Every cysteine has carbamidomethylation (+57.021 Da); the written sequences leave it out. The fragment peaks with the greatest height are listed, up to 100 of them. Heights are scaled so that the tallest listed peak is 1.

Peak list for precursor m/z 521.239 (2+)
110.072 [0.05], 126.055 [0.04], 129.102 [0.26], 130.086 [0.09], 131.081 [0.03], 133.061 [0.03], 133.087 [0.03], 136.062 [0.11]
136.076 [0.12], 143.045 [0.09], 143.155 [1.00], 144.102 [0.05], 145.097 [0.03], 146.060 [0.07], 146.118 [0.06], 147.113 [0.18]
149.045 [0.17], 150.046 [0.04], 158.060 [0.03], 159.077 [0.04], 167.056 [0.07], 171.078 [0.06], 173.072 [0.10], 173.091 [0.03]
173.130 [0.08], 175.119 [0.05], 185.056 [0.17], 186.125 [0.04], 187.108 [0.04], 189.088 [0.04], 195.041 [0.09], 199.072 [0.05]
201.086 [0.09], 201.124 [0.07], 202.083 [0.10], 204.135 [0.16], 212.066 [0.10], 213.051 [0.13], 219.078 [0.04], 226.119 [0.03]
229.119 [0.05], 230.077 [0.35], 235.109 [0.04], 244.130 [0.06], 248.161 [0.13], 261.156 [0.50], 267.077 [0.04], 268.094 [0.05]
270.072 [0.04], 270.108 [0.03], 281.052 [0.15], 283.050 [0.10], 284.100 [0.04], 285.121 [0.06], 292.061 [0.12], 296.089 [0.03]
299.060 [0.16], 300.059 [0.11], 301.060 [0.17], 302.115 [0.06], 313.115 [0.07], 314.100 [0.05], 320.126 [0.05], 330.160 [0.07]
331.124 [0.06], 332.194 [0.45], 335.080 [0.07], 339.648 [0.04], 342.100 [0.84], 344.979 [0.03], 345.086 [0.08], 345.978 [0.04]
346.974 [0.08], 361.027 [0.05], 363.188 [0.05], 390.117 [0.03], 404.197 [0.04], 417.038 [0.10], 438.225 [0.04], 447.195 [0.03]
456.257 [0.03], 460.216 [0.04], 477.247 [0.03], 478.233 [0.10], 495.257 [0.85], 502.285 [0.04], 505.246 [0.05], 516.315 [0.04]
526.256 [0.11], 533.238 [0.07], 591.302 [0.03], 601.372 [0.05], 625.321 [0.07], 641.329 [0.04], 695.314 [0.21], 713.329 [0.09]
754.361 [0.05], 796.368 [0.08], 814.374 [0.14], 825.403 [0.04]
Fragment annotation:
147.113 y1 +K
248.161 y2 +T
363.188 y3 +D
526.256 y4 +Y
625.321 y5 +V
754.361 y6 +E
825.403 y7 +A
129.102 y1-18
130.086 y1-17
404.197 y7-18(2+)
199.072 b2-18
270.108 b3-18
189.088 a2
136.076 Y immonium
Candidates:
#1 ESAEVYDTK (prob. 0.90)
Elemental formula: C44H68N10O19 | Theoretical neutral mass: 1040.4662 Da | Intensity explained: 12% | Cleavages seen: 7 of 8 | Observed mass: 1040.463 Da

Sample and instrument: Digestion of the proteins employed trypsin. Fragmentation: HCD; instrument: Orbitrap Exploris 240.